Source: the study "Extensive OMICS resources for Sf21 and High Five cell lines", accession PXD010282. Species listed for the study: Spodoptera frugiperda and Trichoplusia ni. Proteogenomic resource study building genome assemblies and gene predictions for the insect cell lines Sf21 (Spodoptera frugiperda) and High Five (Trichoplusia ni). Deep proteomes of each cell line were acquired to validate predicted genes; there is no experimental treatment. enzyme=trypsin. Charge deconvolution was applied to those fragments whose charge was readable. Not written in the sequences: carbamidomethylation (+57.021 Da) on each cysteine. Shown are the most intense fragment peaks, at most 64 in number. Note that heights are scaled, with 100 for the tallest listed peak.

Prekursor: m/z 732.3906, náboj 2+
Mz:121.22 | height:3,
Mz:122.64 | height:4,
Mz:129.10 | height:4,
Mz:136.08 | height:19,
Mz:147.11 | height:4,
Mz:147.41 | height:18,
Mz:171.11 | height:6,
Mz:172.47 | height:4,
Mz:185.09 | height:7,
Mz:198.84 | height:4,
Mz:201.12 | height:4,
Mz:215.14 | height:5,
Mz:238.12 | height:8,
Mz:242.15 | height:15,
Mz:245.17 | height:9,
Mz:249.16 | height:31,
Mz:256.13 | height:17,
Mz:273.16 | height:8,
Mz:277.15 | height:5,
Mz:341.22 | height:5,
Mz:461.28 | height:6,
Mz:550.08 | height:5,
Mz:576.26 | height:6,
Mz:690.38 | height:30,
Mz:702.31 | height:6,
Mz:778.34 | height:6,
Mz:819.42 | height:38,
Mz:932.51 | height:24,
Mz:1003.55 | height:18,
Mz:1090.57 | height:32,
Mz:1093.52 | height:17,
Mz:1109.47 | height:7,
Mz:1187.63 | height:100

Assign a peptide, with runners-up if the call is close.
1) LYPSALEGTASNLK (very strong, 99%)

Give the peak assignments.
ion	m/z
y1-18	129.10
immonium Y	136.08
y1	147.11
internal PS	185.09
internal PSA-18	238.12
a2	249.16
internal PSA	256.13
b2	277.15
y4	461.28
y7	690.38
y8	819.42
y9	932.51
y10	1003.55
y11	1090.57
y12	1187.63

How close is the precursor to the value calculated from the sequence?
Theory gives m/z 732.3907; the error is then -0.1 ppm.

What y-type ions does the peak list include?
y1, y4, y7, y8, y9, y10, y11 and y12.

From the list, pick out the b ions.
b2.